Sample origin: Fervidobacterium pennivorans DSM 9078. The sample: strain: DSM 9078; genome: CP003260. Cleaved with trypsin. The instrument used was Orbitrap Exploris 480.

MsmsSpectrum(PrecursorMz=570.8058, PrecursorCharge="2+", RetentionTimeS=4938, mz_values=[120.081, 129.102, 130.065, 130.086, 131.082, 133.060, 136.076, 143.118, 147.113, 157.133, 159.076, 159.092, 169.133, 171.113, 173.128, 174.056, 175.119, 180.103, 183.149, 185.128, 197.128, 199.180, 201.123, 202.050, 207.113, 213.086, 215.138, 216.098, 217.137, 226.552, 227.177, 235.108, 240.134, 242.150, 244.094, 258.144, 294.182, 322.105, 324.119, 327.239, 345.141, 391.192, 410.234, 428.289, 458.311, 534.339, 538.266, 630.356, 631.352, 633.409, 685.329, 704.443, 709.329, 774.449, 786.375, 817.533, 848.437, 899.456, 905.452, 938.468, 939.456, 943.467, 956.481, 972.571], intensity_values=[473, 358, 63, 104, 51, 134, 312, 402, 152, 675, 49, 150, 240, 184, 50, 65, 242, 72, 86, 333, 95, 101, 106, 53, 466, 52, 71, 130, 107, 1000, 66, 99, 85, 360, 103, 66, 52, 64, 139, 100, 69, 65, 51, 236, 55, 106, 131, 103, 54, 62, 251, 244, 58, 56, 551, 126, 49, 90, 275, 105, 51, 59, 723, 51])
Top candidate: ALGLTFFSER (99%)
Elemental formula: C53H81N13O15
Calculated mass: 1139.5975 Da
Precursor mass error: -0.4 ppm
Bonds covered: 7 of 9
From protein: Serine-pyruvate aminotransferase/archaeal aspartate aminotransferase (Ferpe_0342, H9UAE0)
Position in protein: 278-287
Observed mass: 1139.597 Da
Stretches of unproven order: A1-L2, S8-E9
What each peak is:
120.081,imm(F)
157.133,a_2
175.119,y_1
185.128,b_2
242.150,b_3
391.192,y_3
538.266,y_4
685.329,y_5
786.375,y_6
899.456,y_7
938.468,y_8-H2O
939.456,y_8-NH3
956.481,y_8